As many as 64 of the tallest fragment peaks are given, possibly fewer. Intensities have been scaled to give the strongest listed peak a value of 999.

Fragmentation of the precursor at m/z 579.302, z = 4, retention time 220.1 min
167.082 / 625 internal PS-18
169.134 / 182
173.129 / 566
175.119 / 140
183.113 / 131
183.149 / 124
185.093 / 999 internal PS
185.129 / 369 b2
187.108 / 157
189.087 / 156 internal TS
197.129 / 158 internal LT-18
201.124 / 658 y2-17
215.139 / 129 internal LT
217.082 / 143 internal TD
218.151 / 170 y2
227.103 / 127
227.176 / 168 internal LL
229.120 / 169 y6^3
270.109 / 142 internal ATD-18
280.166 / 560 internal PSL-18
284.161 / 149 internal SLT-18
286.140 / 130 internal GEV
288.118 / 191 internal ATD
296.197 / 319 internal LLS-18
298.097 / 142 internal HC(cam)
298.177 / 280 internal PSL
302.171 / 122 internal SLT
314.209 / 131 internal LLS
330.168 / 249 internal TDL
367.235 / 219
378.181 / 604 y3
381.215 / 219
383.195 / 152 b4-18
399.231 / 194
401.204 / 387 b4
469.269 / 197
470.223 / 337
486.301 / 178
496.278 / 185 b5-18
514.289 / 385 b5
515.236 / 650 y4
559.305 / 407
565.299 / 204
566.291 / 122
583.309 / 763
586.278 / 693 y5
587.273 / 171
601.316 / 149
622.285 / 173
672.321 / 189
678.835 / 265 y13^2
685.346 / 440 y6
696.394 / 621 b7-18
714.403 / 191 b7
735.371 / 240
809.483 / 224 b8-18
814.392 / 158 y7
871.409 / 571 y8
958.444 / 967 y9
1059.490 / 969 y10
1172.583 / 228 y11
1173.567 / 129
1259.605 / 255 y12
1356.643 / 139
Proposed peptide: LATDLLSLMPSLTSGEVAHC(cam)AK, probability 99%
Formula: C99H168N26O33S2
Calculated monoisotopic mass: 2313.1709 Da
Matched intensity: 72%
Cleavages seen: 16 of 21
Protein: FAST kinase domain-containing protein 4 (TBRG4, Q969Z0)
Position in protein: 316-337
Protein's organism: Homo sapiens
Measured neutral mass: 2313.179 Da
Order taken from the database: L1-A2, T3-D4, L6-S7, L8-M9, A21-K22

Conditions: Species: Homo sapiens. Sample conditions: material: cell line; strain: CAOV3. The proteins underwent trypsin digestion. Peptides were fragmented with HCD.